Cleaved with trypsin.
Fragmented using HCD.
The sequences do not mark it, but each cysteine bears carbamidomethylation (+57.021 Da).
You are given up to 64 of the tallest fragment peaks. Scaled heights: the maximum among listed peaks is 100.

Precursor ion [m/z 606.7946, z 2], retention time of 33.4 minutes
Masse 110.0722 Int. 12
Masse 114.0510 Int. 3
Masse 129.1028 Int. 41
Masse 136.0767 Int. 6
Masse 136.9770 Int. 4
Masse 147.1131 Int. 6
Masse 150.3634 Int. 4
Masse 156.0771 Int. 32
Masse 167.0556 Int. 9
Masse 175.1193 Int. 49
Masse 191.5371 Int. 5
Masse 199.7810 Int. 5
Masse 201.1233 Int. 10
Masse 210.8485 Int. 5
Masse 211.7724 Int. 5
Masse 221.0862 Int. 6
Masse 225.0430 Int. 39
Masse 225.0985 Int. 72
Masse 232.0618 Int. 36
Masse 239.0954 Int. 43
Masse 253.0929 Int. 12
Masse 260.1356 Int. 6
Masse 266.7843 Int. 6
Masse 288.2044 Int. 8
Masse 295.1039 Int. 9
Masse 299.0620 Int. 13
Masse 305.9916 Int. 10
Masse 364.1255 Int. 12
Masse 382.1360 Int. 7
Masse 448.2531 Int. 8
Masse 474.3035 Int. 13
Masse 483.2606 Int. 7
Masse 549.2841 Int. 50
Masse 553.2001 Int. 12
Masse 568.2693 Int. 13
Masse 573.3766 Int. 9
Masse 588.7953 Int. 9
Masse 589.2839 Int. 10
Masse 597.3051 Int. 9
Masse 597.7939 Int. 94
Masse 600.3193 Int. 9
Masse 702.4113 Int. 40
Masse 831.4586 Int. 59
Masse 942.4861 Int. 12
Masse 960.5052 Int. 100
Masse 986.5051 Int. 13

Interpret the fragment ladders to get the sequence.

The precursor's neutral mass is 1211.575 Da, given m/z 606.7946 and charge 2+.

From a start of water plus a proton (19.018), the y ions read from the C-terminal end:
y1 175.1193: +156.1015 = R
y2 288.2044: +113.0851 = L/I
y 474.3035: +186.0991 = a mass that would fit W, or S + V
y 573.3766: +99.0731 = V
y 702.4113: +129.0347 = E
y 831.4586: +129.0473 = E
y 960.5052: +129.0466 = E
Spacing between the final y ion and MH+: 252.08 = a mass that would fit D + H

b fragments, read from the N-terminus, starting with one proton (1.007):
b2 253.0929: +252.0856 = a mass that would fit D + H
b3 382.1360: +129.0431 = E

Result: <gap 252.0856>EEEV<gap 186.0991>LR, incomplete where a mass is shown. Any L could be I.

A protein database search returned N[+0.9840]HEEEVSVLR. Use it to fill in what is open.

The gap of 252.0856 is N[+0.9840]H, calculated 252.086.
The gap of 186.0991 is SV, calculated 186.100.
Its calculated mass is 1211.578 Da, and the precursor gives 1211.575.

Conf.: very high, 99%
Explained peaks: 175.1193 = y1 +R, 288.2044 = y2 +L, 474.3035 = y4 +SV, 573.3766 = y5 +V, 702.4113 = y6 +E, 831.4586 = y7 +E, 960.5052 = y8 +E, 549.2841 = y9^2 +H, 253.0929 = b2 +N[+0.9840]H, 382.1360 = b3 +E, 942.4861 = y8-18, 364.1255 = b3-18, 225.0985 = a2, 597.7939 = precursor-18^2, 110.0722 = Imm-H